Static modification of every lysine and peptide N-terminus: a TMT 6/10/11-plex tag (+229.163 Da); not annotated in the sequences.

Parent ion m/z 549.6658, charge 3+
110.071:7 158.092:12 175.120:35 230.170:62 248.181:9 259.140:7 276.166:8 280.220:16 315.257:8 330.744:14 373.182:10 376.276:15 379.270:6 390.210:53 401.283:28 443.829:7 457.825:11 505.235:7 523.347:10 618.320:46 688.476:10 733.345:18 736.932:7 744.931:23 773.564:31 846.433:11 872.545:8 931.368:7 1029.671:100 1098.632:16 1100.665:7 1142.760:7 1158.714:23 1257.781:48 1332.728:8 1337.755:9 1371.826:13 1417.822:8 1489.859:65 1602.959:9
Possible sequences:
#1 KTLLDIDNTR (confidence 90%)
#2 KTLLDLDNTR (confidence 10%)
The I/L forms fit the peaks equally well.
PTMs: only the fixed ones | Monoisotopic mass: 1645.9769 Da | Cleavages seen: 8 of 9 | Neutral mass: 1645.976 Da | Termini: one end was not made by the enzyme | Order not fixed by the main ion series: K1-T2
Annotated peaks under the best match: y1 = 175.120, y2 = 276.166, y3 = 390.210, y4 = 505.235, y5 = 618.320, y6 = 733.345, y7 = 846.433, b2 = 688.476, b3++ = 401.283, b4++ = 457.825, b5 = 1029.671, b6 = 1142.760, b7 = 1257.781, b8 = 1371.826, y1-NH3 = 158.092, y2-NH3 = 259.140, y3-NH3 = 373.182, a3 = 773.564, whole tag = 230.170

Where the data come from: The biological source of the sample is Canis lupus familiaris. Digestion was done with trypsin. Data were collected on Orbitrap Fusion Lumos.